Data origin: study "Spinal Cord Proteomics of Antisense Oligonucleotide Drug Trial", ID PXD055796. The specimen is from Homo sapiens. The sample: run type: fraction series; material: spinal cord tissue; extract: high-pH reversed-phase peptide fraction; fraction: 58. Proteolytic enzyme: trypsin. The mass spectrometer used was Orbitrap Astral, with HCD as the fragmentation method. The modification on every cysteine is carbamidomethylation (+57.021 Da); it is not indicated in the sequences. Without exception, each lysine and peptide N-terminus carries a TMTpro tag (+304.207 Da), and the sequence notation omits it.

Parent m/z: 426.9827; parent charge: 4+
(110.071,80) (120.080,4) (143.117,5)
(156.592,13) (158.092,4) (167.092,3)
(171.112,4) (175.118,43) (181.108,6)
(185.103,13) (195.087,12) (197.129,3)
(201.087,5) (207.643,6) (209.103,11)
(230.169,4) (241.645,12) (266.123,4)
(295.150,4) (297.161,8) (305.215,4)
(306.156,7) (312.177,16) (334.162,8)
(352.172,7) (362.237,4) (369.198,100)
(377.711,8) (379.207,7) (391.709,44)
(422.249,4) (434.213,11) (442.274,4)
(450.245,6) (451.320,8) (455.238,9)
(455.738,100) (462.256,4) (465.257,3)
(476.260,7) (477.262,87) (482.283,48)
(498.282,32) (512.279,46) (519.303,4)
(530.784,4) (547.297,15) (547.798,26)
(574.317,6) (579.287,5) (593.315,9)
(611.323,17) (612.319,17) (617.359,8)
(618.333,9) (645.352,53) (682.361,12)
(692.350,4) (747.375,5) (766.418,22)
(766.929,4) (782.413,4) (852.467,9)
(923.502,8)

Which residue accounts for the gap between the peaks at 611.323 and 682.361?
With a residue mass of 71.037, alanine (A) matches the gap of 71.038.

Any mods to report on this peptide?
No reportable modification.

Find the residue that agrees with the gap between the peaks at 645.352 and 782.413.
The spacing comes out at 137.061. That corresponds to histidine (H), residue mass 137.059.

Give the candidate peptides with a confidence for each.
GDPAHAGLAELGHR
Confidence in the match: 99%
Lower-ranked matches: none in contention

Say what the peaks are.
ion	m/z
y1 +R	175.118
y2 +H	312.177
y2++	156.592
y3 +G	369.198
y3++	185.103
y4 +L	482.283
y4++	241.645
y5 +E	611.323
y6 +A	682.361
y8 +GL	852.467
y9 +A	923.502
y9++	462.256
y10++ +H	530.784
b1 +G	362.237
b2 +D	477.262
b3 +P	574.317
b4 +A	645.352
b5 +H	782.413
b5++	391.709
b7++ +AG	455.738
b8++ +L	512.279
b9++ +A	547.798
b10++ +E	612.319
y1-NH3	158.092
y2-NH3	295.150
y3-NH3	352.172
y4-NH3	465.257
y5-H2O	593.315
y5-H2O++	297.161
a4	617.359
int. GL-CO	143.117
int. GH-CO	167.092
int. GL	171.112
int. AH-CO	181.108
int. GH	195.087
int. AE	201.087
int. AH	209.103
int. HAG	266.123
int. PAH	306.156
int. HAGL	379.207
int. PAHAG	434.213
int. PAHAGL	547.297
immonium H	110.071
intact tag	305.215